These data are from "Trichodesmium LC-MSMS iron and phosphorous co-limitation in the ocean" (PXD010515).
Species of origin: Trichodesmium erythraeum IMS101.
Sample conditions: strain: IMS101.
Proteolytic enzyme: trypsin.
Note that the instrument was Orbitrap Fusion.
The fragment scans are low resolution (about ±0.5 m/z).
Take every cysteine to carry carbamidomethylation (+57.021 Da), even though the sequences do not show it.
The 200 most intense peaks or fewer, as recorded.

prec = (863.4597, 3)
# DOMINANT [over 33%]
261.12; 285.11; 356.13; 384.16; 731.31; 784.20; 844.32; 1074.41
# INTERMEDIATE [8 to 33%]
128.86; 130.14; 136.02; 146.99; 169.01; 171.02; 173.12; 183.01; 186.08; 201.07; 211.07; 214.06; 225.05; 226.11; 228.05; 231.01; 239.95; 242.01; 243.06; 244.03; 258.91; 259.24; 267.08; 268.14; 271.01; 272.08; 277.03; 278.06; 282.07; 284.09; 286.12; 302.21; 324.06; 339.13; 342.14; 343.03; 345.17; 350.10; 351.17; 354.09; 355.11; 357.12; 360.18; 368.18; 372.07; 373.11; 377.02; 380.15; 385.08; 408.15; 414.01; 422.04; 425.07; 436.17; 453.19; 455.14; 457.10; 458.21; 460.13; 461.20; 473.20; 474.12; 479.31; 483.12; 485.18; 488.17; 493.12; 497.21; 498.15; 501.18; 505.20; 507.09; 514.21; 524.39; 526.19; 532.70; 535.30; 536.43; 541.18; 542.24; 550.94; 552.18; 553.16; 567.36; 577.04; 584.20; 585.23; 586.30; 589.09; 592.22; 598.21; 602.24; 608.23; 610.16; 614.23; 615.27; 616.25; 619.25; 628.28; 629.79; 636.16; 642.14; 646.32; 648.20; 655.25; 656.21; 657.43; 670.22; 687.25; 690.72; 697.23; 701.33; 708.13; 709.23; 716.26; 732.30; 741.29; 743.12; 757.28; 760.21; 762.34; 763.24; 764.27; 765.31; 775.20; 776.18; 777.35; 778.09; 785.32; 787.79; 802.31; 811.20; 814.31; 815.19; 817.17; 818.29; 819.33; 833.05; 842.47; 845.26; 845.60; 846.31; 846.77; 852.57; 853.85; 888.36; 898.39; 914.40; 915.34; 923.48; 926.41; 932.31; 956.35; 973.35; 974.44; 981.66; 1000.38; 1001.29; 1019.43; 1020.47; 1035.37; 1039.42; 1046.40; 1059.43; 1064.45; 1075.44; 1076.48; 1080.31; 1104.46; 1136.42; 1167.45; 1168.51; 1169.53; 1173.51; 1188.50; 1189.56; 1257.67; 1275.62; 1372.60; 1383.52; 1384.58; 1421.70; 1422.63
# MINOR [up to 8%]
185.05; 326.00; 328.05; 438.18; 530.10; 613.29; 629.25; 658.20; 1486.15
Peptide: LGNVPAPLGGYQFSLTELEELVNK
Estimated confidence: 99%
Mods: none
Precursor mass error: +1.5 ppm
Share of listed intensity explained: 31%
Protein match: Ppx/GppA phosphatase (Tery_0231, Q119V5)
Protein's organism: Trichodesmium erythraeum
Peak assignments:
ion	m/z
imm Y	136.02
y1	146.99
b2	171.02
y2-H2O	243.06
y2	261.12
b3-H2O	267.08
b3	285.11
y3-H2O	342.14
a4	356.13
y3	360.18
b4	384.16
b4 13C	385.08
y4	473.20
b6	552.18
b12(2+) or y5-H2O	584.20
y5	602.24
b14(2+)	701.33
y6	731.31
y6 13C	732.30
b8	762.34
b9-NH3	802.31
y7	844.32
y7 13C	845.26
y8	973.35
b11	1039.42
y9	1074.41
y9 13C	1075.44
b12	1167.45
b12 13C	1168.51
y10-H2O	1169.53
y12	1421.70
y12 13C	1422.63